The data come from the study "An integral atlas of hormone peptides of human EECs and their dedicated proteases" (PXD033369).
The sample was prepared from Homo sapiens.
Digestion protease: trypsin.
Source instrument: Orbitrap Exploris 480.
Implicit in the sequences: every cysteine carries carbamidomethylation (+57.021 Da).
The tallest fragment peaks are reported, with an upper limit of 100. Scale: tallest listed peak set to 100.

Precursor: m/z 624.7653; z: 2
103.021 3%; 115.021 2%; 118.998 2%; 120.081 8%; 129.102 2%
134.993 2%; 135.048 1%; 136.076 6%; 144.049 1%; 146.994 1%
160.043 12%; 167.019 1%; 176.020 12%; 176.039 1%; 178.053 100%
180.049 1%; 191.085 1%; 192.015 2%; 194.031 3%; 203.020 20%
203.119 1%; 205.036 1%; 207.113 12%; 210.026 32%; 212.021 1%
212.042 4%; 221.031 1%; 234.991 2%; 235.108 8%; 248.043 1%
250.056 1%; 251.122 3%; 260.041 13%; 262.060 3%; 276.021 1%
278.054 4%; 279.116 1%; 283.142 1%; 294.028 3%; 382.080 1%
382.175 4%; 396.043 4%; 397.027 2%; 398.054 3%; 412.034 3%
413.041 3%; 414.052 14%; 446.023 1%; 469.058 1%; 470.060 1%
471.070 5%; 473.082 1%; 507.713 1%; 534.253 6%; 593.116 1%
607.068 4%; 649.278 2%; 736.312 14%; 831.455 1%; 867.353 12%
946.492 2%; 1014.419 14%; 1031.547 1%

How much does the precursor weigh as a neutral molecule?
Take the m/z, subtract 1.00728, multiply what remains by 2, and you get 1247.516 Da.

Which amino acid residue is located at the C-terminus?
E, glutamate.

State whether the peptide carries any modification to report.
No, none to report.

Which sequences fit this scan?
AYFMSDTREE
Chance of being right: 99%

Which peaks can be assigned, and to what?
- y6, 736.312
- y8, 1014.419
- y7, 867.353
- a2, 207.113
- b2, 235.108
- immonium F, 120.081
- immonium Y, 136.076
- y4, 534.253
- b3, 382.175
- y5, 649.278
- y8^2+, 507.713

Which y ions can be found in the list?
y4, y5, y6, y7 and y8.